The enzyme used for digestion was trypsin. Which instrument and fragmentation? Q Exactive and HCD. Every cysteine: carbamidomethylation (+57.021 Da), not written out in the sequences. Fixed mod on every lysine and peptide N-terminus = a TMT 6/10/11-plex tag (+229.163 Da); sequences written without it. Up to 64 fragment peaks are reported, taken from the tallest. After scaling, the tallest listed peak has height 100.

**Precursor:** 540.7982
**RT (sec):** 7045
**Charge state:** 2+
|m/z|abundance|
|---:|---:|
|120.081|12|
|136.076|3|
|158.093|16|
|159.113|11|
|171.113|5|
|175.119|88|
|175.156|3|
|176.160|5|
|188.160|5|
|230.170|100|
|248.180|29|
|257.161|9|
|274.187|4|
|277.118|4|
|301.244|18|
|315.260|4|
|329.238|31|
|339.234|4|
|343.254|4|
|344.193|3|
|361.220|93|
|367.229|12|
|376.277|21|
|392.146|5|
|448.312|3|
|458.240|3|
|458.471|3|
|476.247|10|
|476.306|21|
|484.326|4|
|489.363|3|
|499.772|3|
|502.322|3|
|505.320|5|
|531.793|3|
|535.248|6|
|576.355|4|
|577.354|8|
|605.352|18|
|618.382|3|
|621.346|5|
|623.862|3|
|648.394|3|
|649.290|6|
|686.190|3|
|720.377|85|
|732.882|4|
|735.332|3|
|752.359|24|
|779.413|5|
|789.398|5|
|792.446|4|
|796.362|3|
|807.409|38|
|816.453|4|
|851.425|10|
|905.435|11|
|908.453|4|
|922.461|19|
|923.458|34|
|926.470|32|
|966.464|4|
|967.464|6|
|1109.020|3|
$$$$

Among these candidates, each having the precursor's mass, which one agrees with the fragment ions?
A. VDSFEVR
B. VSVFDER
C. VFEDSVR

Answer: C
Count of matched b and y ions: 5 for A, 3 for B and 10 for C.

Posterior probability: 0.99
Peak annotations: F immonium at 120.081, y1-NH3+ at 158.093, y1+ at 175.119, whole tag at 230.170, y2-NH3+ at 257.161, y2+ at 274.187, int(FE) at 277.118, a1+ at 301.244, b1+ at 329.238, y3-NH3+ at 344.193, y3+ at 361.220, int(FED) at 392.146, a2+ at 448.312, y4-H2O+ at 458.240, y4+ at 476.247, b2+ at 476.306, prec-H2O++ at 531.793, a3+ at 577.354, b3+ at 605.352, b4+ at 720.377, y6-NH3+ at 735.332, y6+ at 752.359, a5+ at 779.413, b5-H2O+ at 789.398, b5+ at 807.409